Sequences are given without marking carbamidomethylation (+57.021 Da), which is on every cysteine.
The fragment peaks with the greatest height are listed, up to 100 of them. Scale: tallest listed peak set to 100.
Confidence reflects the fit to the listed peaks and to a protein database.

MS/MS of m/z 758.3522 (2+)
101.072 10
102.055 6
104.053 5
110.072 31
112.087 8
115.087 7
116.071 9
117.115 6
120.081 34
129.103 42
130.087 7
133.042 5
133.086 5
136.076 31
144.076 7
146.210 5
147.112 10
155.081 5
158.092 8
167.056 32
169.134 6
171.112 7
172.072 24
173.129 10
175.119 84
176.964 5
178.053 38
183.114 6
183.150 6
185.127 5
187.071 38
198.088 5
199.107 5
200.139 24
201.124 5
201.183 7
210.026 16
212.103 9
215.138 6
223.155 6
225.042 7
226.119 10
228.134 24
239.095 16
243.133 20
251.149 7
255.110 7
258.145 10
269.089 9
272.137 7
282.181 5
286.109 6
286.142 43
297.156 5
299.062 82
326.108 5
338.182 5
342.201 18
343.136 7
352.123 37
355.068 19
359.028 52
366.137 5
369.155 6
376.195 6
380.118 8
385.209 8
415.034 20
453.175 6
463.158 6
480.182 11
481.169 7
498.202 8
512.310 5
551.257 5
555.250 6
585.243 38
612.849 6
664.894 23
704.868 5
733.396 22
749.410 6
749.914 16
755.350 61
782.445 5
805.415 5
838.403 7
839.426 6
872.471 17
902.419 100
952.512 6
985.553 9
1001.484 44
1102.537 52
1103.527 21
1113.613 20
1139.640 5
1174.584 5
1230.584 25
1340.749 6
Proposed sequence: NGNGATVFGISCYR 0.99
Calculated monoisotopic mass: 1514.6936 Da | Mass error: -2.5 ppm | Matched intensity: 35% | Organism: Homo sapiens | Measured neutral mass: 1514.690 Da | Stretches of unproven order: N1-G2, G9-I10, S11-C12
Fragment annotation: y1 at 175.12; y2 at 338.18; y4 at 585.24; y6 at 755.35; y7 at 902.42; y8 at 1001.48; y9 at 1102.54; y11 at 1230.58; b2 at 172.07; b4 at 343.14; y1-NH3 at 158.09; b3-NH3 at 269.09; b4-NH3 at 326.11; a2 at 144.08; internal GIS at 258.15; imm. R-NH3 at 112.09; imm. F at 120.08; imm. C(cam) at 133.04; imm. Y at 136.08

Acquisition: Material from Homo sapiens was analysed. Protease for the digest: trypsin. Spectra were acquired by HCD fragmentation.